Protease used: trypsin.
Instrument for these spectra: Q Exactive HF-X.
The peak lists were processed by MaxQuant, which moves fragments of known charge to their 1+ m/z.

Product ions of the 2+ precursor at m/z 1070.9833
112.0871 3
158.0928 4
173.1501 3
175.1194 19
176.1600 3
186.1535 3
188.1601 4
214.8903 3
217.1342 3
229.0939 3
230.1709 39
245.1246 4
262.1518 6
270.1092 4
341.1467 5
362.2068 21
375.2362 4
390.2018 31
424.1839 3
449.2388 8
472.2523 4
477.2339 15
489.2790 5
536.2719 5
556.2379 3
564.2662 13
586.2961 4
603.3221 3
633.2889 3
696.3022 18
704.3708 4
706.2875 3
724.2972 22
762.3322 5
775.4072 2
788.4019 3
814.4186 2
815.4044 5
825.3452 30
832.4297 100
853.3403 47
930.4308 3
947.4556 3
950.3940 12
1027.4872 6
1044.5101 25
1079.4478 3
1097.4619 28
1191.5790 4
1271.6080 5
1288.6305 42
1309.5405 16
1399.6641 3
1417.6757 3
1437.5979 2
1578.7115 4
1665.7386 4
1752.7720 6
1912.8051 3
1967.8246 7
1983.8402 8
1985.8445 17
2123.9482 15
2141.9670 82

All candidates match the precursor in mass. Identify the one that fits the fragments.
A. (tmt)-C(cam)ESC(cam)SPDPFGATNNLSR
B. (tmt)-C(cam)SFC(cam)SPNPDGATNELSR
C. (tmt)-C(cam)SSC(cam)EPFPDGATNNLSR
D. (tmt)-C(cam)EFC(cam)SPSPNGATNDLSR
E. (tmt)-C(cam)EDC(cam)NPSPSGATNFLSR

C

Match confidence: 0.99
Fragment ions:
112.09 → imm. R-NH3
158.09 → y1-NH3
175.12 → y1
229.09 → internal-NN
230.17 → intact tag
245.12 → y2-NH3
262.15 → y2
270.11 → internal-PDG
341.15 → internal-PDGA
362.21 → a1
375.24 → y3
390.20 → b1
449.24 → a2
472.25 → y4-NH3
477.23 → b2
489.28 → y4
536.27 → a3
556.24 → internal-PDGATN
564.27 → b3
586.30 → y5-NH3
603.32 → y5
696.30 → a4
704.37 → y6
706.29 → b4-H2O
724.30 → b4
775.41 → y7
814.42 → y8-H2O
815.40 → y8-NH3
825.35 → a5
832.43 → y8
853.34 → b5
930.43 → y9-NH3
947.46 → y9
950.39 → b6
1027.49 → y10-NH3
1044.51 → y10
1079.45 → b7-H2O
1097.46 → b7
1191.58 → y11
1271.61 → y12-NH3
1288.63 → y12
1309.54 → b9
1399.66 → y13-H2O
1417.68 → y13
1437.60 → b11